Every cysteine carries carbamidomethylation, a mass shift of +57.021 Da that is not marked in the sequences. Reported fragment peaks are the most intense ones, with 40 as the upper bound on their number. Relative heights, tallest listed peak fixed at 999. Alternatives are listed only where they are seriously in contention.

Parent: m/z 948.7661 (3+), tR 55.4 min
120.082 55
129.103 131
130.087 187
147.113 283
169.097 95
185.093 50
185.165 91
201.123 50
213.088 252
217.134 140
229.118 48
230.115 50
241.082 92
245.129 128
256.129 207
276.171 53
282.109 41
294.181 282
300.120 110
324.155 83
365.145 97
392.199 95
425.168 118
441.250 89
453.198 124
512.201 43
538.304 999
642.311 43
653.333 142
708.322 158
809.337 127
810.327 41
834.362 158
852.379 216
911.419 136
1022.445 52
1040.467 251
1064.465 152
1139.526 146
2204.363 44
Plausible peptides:
#1 PASPPEEGSPDPDSTGALVEEEDPFFK | very high
Molecular formula: C125H182N28O48 | Monoisotopic mass: 2843.2661 Da | Error: +3.6 ppm | Explained intensity: 91% | Neutral mass: 2843.276 Da | Residues whose order the peaks leave open: P1-A2, P4-E7, G8-S9, P10-D11, P12-L18
Ion assignments:
* 147.113 = y1
* 294.181 = y2
* 441.250 = y3
* 538.304 = y4
* 653.333 = y5
* 911.419 = y7
* 1040.467 = y8
* 1139.526 = y9
* 169.097 = b2
* 256.129 = b3
* 708.322 = b7
* 852.379 = b9
* 1064.465 = b11
* 129.103 = y1-H2O
* 130.087 = y1-NH3
* 276.171 = y2-H2O
* 1022.445 = y8-H2O
* 834.362 = b9-H2O
* 185.093 = internal SP
* 201.123 = internal VE-CO
* 213.088 = internal PD
* 217.134 = internal PF-CO
* 229.118 = internal VE
* 230.115 = internal TGA
* 245.129 = internal PF
* 282.109 = internal SPD-H2O
* 300.120 = internal SPD
* 324.155 = internal PPE
* 392.199 = internal PFF
* 425.168 = internal PDPD
* 453.198 = internal PPEE
* 512.201 = internal PDPDS
* 120.082 = imm F

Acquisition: The specimen is from Homo sapiens. Fragmentation by HCD.